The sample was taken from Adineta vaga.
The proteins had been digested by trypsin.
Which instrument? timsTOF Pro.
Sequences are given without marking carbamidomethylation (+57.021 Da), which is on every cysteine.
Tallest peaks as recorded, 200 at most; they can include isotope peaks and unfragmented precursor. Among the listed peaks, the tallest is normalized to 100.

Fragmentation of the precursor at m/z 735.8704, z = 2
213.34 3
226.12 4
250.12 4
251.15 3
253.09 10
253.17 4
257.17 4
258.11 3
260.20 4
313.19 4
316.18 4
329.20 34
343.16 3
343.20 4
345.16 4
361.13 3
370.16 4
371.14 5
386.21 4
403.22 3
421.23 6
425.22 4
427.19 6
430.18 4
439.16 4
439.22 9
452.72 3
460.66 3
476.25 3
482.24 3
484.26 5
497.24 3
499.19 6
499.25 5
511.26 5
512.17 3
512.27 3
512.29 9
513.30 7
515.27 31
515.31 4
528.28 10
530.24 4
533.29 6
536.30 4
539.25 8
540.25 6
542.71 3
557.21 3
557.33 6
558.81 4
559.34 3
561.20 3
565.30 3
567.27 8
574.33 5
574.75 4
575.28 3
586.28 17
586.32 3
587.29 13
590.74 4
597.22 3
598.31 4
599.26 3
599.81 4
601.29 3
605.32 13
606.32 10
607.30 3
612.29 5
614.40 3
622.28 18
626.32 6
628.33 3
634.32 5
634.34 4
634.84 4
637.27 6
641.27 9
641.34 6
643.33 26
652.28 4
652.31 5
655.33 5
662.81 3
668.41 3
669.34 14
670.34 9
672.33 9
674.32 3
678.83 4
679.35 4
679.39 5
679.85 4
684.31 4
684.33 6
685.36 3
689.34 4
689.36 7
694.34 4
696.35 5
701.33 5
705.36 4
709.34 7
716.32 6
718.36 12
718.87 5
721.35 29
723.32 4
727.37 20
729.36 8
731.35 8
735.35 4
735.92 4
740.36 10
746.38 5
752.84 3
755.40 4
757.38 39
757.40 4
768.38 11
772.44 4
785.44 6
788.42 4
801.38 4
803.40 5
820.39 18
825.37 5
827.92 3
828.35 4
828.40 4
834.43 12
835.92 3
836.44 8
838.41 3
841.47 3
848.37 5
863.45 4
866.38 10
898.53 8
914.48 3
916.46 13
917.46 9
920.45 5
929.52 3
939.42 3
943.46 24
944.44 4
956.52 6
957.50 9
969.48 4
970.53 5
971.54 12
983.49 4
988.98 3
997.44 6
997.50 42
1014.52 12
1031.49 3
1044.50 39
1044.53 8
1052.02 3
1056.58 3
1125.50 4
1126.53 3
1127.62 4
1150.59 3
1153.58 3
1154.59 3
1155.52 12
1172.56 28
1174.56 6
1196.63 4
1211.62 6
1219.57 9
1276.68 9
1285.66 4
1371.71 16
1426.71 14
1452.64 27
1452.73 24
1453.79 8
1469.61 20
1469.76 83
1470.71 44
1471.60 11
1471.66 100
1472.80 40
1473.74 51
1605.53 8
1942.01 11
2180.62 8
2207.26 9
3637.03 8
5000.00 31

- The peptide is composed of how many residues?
  Residue count: 12.

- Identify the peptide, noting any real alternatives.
  GQIQTWNQWPGR (secure, 99%)

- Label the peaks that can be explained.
  y3 (329.20), b5-NH3 (511.26), y4 (515.27), b5 (528.28), y10-H2O 2+ (634.32), y5 (643.33), b6-H2O (696.35), y6-NH3 (740.36), y6 (757.38), b7 (828.40), y7 (943.46), y8 (1044.50), y9 (1172.56), y10 (1285.66)

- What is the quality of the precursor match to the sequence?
  Calculated m/z 735.8655 implies an error of +6.7 ppm.

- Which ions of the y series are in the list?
  y3, y4, y5, y6, y7, y8, y9 and y10.